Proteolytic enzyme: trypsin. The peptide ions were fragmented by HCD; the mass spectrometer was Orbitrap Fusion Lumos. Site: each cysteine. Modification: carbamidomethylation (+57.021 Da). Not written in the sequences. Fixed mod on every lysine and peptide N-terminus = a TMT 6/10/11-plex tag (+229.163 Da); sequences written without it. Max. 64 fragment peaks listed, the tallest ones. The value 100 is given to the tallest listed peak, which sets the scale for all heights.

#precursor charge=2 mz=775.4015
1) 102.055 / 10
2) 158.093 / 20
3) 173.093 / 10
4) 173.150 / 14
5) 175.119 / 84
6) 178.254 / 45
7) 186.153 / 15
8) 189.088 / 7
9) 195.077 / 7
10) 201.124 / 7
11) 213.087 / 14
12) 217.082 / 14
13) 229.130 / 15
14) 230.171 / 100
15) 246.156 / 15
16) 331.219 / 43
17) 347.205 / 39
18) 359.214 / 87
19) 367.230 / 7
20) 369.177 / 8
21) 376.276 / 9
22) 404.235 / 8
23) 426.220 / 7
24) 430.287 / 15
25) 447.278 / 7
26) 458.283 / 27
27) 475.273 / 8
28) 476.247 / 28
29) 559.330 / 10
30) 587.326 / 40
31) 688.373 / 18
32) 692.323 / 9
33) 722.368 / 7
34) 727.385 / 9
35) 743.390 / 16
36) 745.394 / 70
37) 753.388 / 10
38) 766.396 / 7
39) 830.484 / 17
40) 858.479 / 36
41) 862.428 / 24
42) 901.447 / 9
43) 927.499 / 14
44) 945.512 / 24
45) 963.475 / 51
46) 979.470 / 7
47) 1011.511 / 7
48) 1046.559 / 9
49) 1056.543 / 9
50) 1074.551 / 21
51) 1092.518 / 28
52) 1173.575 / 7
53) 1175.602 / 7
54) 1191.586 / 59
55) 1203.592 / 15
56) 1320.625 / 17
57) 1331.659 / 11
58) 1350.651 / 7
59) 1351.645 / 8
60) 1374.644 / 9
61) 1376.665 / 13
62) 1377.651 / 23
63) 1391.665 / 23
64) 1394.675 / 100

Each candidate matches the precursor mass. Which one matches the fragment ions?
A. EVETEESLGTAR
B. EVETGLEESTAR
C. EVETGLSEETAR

Answer: C
In terms of matched b and y ions, the counts are 12 for A, 15 for B and 18 for C.

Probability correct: 99%
Peaks accounted for:
230.17 cleaved tag
359.21 b1
175.12 y1
745.39 b5
1191.59 y11
963.48 y9
331.22 a1
587.33 b3
347.21 y3
858.48 b6
1092.52 y10
476.25 y4
458.28 b2
862.43 y8
945.51 b7
1074.55 b8
158.09 y1-NH3
688.37 b4
830.48 a6
229.13 y2-NH3
1203.59 b9
246.16 y2
430.29 a2
927.50 b7-H2O
217.08 internal SE
173.09 internal TA
559.33 a3
102.06 imm(E)
1046.56 a8
727.39 b5-H2O
692.32 y6
1056.54 b8-H2O
1173.58 y11-H2O
189.09 internal SE-CO
766.40 precursor-H2O²⁺
1175.60 a9
201.12 internal LS